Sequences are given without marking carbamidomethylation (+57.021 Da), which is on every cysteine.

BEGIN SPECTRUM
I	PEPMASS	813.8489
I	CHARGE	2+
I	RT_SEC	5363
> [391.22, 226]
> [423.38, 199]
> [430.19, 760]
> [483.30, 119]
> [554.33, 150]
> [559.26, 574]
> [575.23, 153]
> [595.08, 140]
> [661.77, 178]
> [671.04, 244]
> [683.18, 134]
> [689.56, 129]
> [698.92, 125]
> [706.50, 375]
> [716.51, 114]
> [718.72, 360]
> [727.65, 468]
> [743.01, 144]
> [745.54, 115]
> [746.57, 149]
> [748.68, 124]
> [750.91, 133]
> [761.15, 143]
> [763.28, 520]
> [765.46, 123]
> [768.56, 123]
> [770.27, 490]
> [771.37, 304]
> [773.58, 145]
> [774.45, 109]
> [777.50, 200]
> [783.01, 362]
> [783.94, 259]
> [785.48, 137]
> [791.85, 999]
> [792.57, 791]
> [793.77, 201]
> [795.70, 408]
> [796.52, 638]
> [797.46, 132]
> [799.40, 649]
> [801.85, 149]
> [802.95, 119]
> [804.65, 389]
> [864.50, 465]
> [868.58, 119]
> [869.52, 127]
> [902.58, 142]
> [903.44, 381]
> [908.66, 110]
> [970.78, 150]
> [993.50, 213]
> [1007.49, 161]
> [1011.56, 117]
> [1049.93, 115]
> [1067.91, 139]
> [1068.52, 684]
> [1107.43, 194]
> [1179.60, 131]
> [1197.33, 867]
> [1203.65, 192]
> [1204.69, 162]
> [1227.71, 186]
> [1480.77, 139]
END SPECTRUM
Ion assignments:
430.19  y4
559.26  y5 +E
706.50  y6 +F
777.50  y7 +A
864.50  y8 +S
993.50  y9 +E
1107.43  y10 +N
554.33  y10 2+
718.72  y13 2+ +AEE
391.22  b3 +[+43.0058]-FAE
763.28  b6 +ENE
1068.52  b9 +SAF
1197.33  b10 +E
1480.77  b13 +PGE
903.44  b8-H2O
1179.60  b10-H2O
804.65  precursor-H2O 2+
Assignment: [+43.0058]-FAEENESAFEPGEK
Match confidence: 85%
Lower-ranked matches: another sequence or form, probability 15%
Theoretical neutral mass: 1625.6845 Da
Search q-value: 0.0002
Measured neutral mass: 1625.683 Da
Residues the ladder does not order: A2-E3, P11-E13

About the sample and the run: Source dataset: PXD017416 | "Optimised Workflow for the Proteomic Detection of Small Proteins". This one is from Bacillus subtilis subsp. subtilis str. 168. Protease used: trypsin. MS2 fragmentation method: CID. Low-resolution MS/MS; allow 0.5 m/z on fragment masses.